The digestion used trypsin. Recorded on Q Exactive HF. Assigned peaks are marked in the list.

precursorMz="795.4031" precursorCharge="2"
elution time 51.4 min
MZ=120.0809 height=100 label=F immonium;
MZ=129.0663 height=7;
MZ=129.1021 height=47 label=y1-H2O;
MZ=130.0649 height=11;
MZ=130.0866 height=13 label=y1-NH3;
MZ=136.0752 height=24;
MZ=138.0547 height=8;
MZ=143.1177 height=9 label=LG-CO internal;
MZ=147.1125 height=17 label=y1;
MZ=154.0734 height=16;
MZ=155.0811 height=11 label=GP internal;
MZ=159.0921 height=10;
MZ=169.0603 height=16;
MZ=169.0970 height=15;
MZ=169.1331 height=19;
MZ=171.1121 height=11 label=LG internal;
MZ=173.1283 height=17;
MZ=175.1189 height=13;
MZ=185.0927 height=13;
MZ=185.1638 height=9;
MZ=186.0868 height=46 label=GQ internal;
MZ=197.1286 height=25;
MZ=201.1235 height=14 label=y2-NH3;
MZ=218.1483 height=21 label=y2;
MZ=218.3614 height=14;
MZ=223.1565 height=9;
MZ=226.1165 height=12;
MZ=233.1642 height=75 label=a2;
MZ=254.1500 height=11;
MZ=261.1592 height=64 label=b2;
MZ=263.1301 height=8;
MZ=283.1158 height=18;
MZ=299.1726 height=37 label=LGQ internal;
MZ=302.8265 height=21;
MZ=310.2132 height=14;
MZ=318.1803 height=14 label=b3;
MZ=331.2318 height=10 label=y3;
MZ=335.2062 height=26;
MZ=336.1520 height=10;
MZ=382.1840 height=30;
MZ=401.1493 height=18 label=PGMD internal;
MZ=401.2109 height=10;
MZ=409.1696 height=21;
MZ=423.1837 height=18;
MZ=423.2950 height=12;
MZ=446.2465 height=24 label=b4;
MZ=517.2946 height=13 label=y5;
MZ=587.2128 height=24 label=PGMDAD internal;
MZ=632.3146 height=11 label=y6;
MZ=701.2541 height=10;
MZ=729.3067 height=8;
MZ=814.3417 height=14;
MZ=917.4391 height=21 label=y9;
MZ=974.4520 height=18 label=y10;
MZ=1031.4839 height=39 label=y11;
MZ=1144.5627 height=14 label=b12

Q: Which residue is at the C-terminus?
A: K (lysine).

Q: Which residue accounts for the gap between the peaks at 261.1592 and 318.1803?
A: Gap of 57.0211 observed, consistent with residue mass 57.0215 for glycine (G).

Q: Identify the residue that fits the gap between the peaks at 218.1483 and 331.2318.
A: For a gap of 113.0835, the match is leucine or isoleucine (L/I), with residue mass 113.0841.

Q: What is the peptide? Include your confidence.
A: FLGQIGGPGMDADIAK
Assignment confidence: very strong

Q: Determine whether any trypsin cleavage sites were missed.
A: No site was missed.